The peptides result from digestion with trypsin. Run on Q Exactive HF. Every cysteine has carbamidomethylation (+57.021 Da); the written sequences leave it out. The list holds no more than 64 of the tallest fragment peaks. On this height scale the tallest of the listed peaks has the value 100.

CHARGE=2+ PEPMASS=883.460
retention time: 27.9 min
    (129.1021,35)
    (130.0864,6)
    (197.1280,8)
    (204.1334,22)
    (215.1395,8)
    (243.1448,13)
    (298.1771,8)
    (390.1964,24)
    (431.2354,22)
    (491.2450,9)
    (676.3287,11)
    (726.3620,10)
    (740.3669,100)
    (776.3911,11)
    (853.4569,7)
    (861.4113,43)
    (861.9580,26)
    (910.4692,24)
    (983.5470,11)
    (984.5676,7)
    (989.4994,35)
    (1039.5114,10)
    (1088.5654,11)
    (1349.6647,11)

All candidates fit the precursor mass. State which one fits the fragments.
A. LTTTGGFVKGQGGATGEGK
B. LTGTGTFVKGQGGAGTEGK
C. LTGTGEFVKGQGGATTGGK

It's A: LTTTGGFVKGQGGATGEGK. Per candidate, the matched b and y ions number 10 for A, 8 for B and 3 for C.

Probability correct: 99%
Annotated peaks: 204.1334 [y2], 390.1964 [y4], 491.2450 [y5], 676.3287 [y8], 861.4113 [y10], 989.4994 [y11], 1088.5654 [y12], 1349.6647 [y15], 776.3911 [y17(2+)], 215.1395 [b2], 129.1021 [y1-H2O], 130.0864 [y1-NH3], 197.1280 [b2-H2O], 298.1771 [b3-H2O]